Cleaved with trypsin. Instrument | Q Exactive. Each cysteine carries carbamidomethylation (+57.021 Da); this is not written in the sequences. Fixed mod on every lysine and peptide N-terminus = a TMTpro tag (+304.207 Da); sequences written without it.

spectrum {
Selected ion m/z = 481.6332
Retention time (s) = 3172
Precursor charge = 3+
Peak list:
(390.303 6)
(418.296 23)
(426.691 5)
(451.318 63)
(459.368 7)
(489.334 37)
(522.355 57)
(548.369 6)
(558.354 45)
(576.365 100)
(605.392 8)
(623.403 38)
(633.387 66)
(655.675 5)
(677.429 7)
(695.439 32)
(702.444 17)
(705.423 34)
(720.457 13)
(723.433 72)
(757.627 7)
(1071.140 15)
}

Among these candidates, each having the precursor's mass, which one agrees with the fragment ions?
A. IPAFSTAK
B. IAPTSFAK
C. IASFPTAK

Option C. For the b and y ions, the match counts are 4 for A, 4 for B and 8 for C.

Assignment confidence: 99%
Fragment assignments:
| m/z | ion |
|---|---|
| 451.318 | y(1) |
| 522.355 | y(2) |
| 623.403 | y(3) |
| 720.457 | y(4) |
| 418.296 | b(1) |
| 489.334 | b(2) |
| 576.365 | b(3) |
| 723.433 | b(4) |
| 605.392 | y(3)-H2O |
| 702.444 | y(4)-H2O |
| 558.354 | b(3)-H2O |
| 705.423 | b(4)-H2O |
| 390.303 | a(1) |
| 548.369 | a(3) |
| 695.439 | a(4) |